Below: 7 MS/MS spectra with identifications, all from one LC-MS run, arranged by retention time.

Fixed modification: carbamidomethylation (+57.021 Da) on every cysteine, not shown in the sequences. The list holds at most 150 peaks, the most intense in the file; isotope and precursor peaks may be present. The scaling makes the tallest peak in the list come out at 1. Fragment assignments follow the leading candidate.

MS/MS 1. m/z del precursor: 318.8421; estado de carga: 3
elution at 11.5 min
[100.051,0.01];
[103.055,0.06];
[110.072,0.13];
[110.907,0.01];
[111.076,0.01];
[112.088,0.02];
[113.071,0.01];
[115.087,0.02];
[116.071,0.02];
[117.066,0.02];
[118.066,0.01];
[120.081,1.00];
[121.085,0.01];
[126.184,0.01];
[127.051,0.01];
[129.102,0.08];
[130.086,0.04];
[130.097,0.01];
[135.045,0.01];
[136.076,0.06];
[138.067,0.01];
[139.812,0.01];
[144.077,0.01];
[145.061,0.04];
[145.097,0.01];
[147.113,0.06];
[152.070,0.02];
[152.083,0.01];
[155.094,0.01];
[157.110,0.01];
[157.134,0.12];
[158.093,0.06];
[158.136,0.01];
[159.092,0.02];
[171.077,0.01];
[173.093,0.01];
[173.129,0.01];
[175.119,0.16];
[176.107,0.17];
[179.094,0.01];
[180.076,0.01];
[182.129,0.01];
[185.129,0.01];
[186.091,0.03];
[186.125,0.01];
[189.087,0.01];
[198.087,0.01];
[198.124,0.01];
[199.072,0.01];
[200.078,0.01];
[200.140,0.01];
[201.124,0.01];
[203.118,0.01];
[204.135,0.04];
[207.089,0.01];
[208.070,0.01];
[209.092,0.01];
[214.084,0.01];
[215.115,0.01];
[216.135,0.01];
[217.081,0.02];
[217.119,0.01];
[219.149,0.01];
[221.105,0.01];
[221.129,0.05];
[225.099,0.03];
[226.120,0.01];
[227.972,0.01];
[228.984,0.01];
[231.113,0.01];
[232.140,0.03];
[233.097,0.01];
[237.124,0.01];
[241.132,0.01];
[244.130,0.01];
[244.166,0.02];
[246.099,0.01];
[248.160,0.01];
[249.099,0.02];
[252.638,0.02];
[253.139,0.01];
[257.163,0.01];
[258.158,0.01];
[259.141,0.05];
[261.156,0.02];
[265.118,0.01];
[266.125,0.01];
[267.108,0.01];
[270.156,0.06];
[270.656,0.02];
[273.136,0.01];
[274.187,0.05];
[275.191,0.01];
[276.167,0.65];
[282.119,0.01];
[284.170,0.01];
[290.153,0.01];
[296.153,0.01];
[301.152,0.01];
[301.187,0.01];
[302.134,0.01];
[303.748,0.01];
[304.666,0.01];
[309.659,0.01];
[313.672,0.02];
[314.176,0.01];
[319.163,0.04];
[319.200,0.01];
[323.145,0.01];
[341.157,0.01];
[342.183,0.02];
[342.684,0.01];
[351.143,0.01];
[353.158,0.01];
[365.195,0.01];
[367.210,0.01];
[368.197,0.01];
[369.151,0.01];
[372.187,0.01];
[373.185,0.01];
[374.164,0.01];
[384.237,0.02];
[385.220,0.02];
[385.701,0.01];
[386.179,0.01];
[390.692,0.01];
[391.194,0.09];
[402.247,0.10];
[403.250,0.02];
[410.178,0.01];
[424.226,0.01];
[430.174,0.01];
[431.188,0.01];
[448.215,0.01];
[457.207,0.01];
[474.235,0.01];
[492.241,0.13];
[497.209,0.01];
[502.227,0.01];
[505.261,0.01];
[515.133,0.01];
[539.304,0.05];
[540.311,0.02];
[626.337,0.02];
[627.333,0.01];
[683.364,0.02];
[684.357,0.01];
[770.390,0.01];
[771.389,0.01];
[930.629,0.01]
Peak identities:
175.12	y1
274.19	y2
402.25	y3
539.30	y4
270.16	y4 2+
626.34	y5
313.67	y5 2+
683.36	y6
342.18	y6 2+
770.39	y7
385.70	y7 2+
185.13	b2
157.11	y1-H2O
158.09	y1-NH3
257.16	y2-NH3
384.24	y3-H2O
385.22	y3-NH3
304.67	y5-H2O 2+
157.13	a2
244.17	a3
282.12	GSH internal
353.16	SHQ internal
365.20	HQV internal
369.15	SGSH internal
410.18	GSHQ internal
110.07	imm(H)
112.09	imm(R-NH3)
111.08	imm(H) iso1
158.14	a2 iso1
270.66	y4 2+ iso1
275.19	y2 iso1
314.18	y5 2+ iso1
342.68	y6 2+ iso1
403.25	y3 iso1
540.31	y4 iso1
771.39	y7 iso1
Call: ALSGSHQVR
How sure: 0.99
Calculated mass: 953.5043 Da
Precursor error: +0.2 ppm
Protein's organism: Drosophila melanogaster
Observed mass: 953.504 Da

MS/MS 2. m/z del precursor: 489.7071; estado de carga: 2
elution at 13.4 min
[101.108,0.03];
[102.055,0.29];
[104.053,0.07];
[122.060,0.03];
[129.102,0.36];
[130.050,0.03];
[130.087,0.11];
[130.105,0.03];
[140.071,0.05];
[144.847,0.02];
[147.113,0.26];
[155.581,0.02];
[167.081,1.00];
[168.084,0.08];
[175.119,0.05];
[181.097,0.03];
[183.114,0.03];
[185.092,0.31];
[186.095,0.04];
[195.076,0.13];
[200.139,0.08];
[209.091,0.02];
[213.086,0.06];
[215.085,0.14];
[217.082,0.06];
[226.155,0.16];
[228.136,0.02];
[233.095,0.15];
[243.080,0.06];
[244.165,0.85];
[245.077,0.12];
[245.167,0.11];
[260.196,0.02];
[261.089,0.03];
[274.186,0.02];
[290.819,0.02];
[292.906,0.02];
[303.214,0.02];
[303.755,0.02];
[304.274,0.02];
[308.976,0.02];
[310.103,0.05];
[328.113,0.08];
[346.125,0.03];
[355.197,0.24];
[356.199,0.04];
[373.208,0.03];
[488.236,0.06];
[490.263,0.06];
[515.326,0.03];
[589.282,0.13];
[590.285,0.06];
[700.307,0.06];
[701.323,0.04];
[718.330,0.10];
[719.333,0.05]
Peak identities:
147.11	y1
244.17	y2
373.21	y3
589.28	y5
718.33	y6
261.09	b2
129.10	y1-H2O
130.09	y1-NH3
226.16	y2-H2O
355.20	y3-H2O
700.31	y6-H2O
243.08	b2-H2O
102.06	a1
233.10	a2
217.08	TD internal
245.08	DE internal
328.11	ETD-H2O internal
346.13	ETD internal
101.11	imm(K)
104.05	imm(M)
130.11	y1-H2O iso1
245.17	y2 iso1
356.20	y3-H2O iso1
590.29	y5 iso1
719.33	y6 iso1
Call: EMETDEPK
How sure: 0.99
Calculated mass: 977.4012 Da
Precursor error: -1.6 ppm
Protein's organism: Drosophila melanogaster
Observed mass: 977.400 Da

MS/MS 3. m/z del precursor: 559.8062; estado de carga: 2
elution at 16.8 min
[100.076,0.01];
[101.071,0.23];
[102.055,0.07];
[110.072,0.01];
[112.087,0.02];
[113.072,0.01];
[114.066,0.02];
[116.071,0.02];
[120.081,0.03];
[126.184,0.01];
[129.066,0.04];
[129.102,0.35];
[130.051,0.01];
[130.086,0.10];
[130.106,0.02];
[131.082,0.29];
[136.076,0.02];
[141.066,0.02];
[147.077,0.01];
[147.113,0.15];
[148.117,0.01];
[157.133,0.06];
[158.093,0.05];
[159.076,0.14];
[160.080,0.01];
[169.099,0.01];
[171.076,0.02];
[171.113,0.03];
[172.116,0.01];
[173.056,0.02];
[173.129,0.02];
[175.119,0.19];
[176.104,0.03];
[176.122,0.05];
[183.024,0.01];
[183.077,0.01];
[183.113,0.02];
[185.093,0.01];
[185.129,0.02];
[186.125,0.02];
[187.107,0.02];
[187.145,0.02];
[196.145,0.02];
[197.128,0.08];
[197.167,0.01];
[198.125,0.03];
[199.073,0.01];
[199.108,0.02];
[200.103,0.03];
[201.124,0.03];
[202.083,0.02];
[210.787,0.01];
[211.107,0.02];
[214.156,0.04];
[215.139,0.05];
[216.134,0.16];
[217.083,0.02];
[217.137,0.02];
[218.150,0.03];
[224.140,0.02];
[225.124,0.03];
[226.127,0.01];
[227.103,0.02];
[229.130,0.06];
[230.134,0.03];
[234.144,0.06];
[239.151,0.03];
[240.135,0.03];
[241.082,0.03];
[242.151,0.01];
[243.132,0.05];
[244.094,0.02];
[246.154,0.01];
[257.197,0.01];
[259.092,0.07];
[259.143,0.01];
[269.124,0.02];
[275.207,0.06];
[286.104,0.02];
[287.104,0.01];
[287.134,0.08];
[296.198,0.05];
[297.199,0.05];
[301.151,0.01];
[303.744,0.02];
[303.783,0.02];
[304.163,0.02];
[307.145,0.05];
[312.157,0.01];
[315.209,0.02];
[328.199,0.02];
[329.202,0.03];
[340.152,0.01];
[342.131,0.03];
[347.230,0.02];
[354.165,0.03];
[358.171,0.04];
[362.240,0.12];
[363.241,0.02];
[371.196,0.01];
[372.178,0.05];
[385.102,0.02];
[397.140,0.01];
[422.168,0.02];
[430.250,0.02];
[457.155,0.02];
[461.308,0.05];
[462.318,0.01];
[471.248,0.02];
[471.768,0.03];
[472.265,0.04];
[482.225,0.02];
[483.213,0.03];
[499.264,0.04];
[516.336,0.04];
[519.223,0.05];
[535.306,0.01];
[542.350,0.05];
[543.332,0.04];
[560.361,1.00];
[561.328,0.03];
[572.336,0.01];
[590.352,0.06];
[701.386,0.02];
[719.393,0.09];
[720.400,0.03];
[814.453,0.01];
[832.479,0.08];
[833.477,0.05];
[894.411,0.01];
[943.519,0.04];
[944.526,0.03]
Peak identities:
147.11	y1
275.21	y2
362.24	y3
461.31	y4
590.35	y5
719.39	y6
832.48	y7
159.08	b2
287.13	b3
129.10	y1-H2O
130.09	y1-NH3
257.20	y2-H2O
572.34	y5-H2O
701.39	y6-H2O
943.52	y8-NH3
471.77	y8-H2O 2+
141.07	b2-H2O
269.12	b3-H2O
131.08	a2
259.14	a3
354.17	LEE-H2O internal
372.18	LEE internal
471.25	LEEV internal
101.07	imm(Q)
102.06	imm(E)
130.11	y1-H2O iso1
148.12	y1 iso1
160.08	b2 iso1
363.24	y3 iso1
720.40	y6 iso1
833.48	y7 iso1
944.53	y8-NH3 iso1
Call: SAQLEEVSKK
How sure: 0.99
Calculated mass: 1117.5979 Da
Precursor error: -0.0 ppm
Protein's organism: Drosophila melanogaster
Observed mass: 1117.598 Da

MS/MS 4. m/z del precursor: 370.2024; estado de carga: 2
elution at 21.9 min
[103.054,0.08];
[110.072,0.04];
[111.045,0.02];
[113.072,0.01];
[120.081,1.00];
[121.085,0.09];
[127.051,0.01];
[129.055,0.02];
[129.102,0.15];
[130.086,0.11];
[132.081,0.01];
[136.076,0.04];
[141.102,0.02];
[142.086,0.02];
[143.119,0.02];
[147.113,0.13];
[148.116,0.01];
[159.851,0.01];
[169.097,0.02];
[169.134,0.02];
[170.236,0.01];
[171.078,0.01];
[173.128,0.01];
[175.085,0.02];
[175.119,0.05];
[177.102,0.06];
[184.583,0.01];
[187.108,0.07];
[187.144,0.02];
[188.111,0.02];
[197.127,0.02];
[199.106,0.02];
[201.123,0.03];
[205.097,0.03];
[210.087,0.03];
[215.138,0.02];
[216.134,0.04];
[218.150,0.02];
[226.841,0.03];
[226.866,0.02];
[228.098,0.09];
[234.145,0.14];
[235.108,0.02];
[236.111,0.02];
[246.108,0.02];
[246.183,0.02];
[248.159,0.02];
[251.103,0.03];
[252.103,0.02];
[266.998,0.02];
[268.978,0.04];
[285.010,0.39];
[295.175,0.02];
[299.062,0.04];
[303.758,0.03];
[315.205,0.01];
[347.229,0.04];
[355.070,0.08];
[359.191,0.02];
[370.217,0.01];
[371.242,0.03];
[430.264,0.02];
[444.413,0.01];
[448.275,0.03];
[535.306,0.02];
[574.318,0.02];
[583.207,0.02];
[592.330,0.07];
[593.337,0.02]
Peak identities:
147.11	y1
234.15	y2
347.23	y3
448.28	y4
535.31	y5
592.33	y6
205.10	b2
129.10	y1-H2O
130.09	y1-NH3
216.13	y2-H2O
430.26	y4-H2O
574.32	y6-H2O
177.10	a2
173.13	LS-CO internal
187.14	TL-CO internal
197.13	TL-H2O internal
201.12	LS internal
215.14	TL internal
228.10	GST-H2O internal
246.11	GST internal
359.19	GSTL internal
120.08	imm(F)
121.09	imm(F) iso1
148.12	y1 iso1
593.34	y6 iso1
Call: FGSTLSK
How sure: 0.99
Calculated mass: 738.3912 Da
Precursor error: -1.3 ppm
Observed mass: 738.390 Da

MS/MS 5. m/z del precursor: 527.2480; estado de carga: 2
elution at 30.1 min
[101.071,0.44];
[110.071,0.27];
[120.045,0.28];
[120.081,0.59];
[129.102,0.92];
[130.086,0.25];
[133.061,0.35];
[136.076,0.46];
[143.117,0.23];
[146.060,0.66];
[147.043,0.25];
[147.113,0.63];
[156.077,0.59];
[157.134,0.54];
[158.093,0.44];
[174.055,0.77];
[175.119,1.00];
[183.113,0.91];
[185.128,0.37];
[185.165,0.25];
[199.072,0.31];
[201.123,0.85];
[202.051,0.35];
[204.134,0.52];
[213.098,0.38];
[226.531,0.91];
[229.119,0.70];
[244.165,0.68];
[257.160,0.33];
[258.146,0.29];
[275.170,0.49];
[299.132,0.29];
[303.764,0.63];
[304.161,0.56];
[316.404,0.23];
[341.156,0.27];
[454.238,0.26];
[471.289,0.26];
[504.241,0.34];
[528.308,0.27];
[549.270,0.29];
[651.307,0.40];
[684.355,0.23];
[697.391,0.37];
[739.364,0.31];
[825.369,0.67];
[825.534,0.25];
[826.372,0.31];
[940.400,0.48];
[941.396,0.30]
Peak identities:
175.12	y1
304.16	y2
504.24	y4
651.31	y5
825.37	y7
940.40	y8
229.12	b2
158.09	y1-NH3
201.12	a2
120.08	imm(F)
826.37	y7 iso1
941.40	y8 iso1
Call: LDSSFAEER
How sure: 0.99
Calculated mass: 1052.4775 Da
Precursor error: +3.8 ppm
Protein's organism: Drosophila melanogaster
Observed mass: 1052.481 Da

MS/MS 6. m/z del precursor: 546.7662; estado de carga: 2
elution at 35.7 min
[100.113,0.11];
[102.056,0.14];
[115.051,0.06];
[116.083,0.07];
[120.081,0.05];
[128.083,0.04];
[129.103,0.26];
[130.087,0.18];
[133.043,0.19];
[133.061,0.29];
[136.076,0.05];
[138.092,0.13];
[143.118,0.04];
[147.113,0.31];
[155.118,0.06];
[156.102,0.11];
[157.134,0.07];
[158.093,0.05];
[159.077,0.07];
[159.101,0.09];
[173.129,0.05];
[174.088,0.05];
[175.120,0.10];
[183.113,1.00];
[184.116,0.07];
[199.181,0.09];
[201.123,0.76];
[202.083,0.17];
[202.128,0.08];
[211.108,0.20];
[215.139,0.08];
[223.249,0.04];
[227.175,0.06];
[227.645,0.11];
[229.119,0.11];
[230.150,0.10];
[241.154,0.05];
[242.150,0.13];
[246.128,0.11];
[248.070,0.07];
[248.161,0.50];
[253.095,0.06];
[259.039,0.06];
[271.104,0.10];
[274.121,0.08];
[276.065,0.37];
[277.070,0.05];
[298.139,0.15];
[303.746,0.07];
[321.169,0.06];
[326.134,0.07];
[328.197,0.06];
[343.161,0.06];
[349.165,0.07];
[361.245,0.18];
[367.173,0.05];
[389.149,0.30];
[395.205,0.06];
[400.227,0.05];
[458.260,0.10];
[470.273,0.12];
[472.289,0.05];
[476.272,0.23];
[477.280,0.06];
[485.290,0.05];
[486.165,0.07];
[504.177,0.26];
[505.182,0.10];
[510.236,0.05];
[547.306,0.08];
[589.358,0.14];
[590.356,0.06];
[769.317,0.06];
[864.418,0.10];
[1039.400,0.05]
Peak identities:
147.11	y1
248.16	y2
361.25	y3
476.27	y4
589.36	y5
864.42	y7
229.12	b2
504.18	b4
129.10	y1-H2O
130.09	y1-NH3
230.15	y2-H2O
458.26	y4-H2O
211.11	b2-H2O
326.13	b3-H2O
486.17	b4-H2O
102.06	a1
201.12	a2
389.15	DCL internal
133.04	imm(C(cam))
202.13	a2 iso1
477.28	y4 iso1
505.18	b4 iso1
590.36	y5 iso1
Call: EVDCLDITK
How sure: 0.99
Calculated mass: 1091.5169 Da
Precursor error: +0.9 ppm
Protein's organism: Drosophila melanogaster
Observed mass: 1091.518 Da

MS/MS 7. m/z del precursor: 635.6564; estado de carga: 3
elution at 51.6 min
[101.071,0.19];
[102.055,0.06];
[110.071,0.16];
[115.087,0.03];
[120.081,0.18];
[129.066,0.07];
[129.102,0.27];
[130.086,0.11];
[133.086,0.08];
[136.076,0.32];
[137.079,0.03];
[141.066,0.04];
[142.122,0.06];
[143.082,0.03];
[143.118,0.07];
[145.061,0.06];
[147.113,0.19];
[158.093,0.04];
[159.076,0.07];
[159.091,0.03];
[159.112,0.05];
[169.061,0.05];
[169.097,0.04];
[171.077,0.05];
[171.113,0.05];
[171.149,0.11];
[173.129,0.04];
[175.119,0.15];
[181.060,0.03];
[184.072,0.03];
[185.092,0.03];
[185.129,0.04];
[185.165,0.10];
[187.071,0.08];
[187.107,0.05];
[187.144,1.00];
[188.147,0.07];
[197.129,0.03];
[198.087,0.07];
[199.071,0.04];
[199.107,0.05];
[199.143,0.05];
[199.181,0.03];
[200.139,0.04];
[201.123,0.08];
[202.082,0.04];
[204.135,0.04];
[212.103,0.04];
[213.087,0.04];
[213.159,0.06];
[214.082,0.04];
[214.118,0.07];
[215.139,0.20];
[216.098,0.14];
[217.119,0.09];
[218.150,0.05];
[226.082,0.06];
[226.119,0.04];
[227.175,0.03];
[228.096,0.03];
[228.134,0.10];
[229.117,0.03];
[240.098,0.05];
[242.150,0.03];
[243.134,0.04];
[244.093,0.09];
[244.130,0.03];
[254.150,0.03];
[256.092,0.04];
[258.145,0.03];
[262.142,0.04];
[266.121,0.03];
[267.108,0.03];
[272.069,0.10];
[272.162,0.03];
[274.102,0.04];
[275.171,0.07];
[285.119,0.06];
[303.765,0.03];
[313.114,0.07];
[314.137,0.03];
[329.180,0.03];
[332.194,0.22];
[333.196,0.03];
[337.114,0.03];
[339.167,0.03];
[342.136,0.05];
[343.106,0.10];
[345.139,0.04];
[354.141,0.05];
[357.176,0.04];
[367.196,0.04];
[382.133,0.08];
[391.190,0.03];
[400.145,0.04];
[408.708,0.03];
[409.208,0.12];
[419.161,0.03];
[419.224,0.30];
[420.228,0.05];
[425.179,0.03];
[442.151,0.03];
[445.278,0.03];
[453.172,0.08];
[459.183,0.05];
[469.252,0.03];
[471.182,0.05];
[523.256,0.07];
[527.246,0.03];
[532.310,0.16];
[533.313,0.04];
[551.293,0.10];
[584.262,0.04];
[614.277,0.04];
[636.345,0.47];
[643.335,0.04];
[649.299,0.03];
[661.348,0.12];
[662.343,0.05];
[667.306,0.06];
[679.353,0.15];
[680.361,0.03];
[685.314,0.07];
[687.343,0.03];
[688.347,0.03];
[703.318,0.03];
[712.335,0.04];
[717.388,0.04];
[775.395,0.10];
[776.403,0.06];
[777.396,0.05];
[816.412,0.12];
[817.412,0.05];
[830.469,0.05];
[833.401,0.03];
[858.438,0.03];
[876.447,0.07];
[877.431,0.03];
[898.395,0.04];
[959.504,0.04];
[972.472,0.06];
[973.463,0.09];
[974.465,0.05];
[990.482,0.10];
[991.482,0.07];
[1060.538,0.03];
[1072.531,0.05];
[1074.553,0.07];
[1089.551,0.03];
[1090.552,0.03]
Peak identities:
147.11	y1
218.15	y2
275.17	y3
332.19	y4
419.22	y5
532.31	y6
661.35	y7
775.40	y8
876.45	y9
990.48	y10
1089.55	y11
215.14	b2
703.32	b8
816.41	b9
129.10	y1-H2O
130.09	y1-NH3
200.14	y2-H2O
201.12	y2-NH3
258.15	y3-NH3
643.34	y7-H2O
858.44	y9-H2O
972.47	y10-H2O
973.46	y10-NH3
1072.53	y11-NH3
197.13	b2-H2O
527.25	b6-H2O
614.28	b7-H2O
685.31	b8-H2O
187.14	a2
184.07	GSG-H2O internal
198.09	GSA-H2O internal
202.08	GSG internal
216.10	GSA internal
254.15	SAL-H2O internal
256.09	EGS-H2O internal
272.16	SAL internal
274.10	EGS internal
329.18	GSAL internal
339.17	NEL-H2O internal
345.14	TNE internal
357.18	NEL internal
459.18	NTNE internal
102.06	imm(E)
188.15	a2 iso1
333.20	y4 iso1
420.23	y5 iso1
533.31	y6 iso1
776.40	y8 iso1
817.41	b9 iso1
974.47	y10-NH3 iso1
991.48	y10 iso1
1090.55	y11 iso1
Call: TIEGSGSALVNTNELSGGAK
How sure: 0.99
Calculated mass: 1903.9487 Da
Precursor error: -0.7 ppm
Protein's organism: Drosophila melanogaster
Observed mass: 1903.947 Da

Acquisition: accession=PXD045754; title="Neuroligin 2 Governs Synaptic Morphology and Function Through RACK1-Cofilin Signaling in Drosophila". In terms of species, the sample is from Drosophila melanogaster. Sample details: extract: affinity pull-down. Proteins were proteolysed with trypsin. Note that the data were acquired on Q Exactive with HCD fragmentation.